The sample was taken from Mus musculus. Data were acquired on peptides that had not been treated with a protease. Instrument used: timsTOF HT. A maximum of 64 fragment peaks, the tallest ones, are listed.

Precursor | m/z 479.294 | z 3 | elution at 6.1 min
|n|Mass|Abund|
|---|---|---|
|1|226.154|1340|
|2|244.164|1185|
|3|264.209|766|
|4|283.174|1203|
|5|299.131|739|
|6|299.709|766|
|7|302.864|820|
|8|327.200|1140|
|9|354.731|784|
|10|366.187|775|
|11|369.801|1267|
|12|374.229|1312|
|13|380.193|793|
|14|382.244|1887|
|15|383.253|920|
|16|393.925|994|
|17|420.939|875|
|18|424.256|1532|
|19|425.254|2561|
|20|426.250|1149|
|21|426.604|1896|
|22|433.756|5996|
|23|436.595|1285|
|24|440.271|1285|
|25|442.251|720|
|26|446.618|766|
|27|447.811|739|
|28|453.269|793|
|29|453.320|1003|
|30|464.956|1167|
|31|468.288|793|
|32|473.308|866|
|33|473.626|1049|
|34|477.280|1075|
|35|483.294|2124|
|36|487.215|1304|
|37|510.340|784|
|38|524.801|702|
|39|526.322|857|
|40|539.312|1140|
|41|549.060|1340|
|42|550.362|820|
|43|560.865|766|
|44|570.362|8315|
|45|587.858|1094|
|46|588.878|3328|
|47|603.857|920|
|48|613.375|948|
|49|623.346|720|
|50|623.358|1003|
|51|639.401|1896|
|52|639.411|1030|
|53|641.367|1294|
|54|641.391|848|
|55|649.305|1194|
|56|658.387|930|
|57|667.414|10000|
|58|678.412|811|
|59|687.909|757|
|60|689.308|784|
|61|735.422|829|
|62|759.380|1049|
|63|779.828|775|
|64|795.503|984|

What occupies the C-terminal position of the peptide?
Lysine [K].

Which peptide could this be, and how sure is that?
TGTGPKVKPPTKPK, almost certain

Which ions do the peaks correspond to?
226.154 [y2-H2O]; 244.164 [y2]; 299.131 [b4-H2O]; 327.200 [internal PTK]; 382.244 [internal GPKV]; 424.256 [internal KPPT]; 426.604 [y12^3]; 433.756 [b9^2]; 453.320 [internal PKVK]; 473.308 [y4]; 473.626 [p-NH3^3]; 570.362 [y5]; 587.858 [b12-H2O^2]; 588.878 [y11^2]; 623.346 [b7-H2O]; 639.401 [y12^2]; 641.367 [b7]; 667.414 [y6]; 795.503 [y7]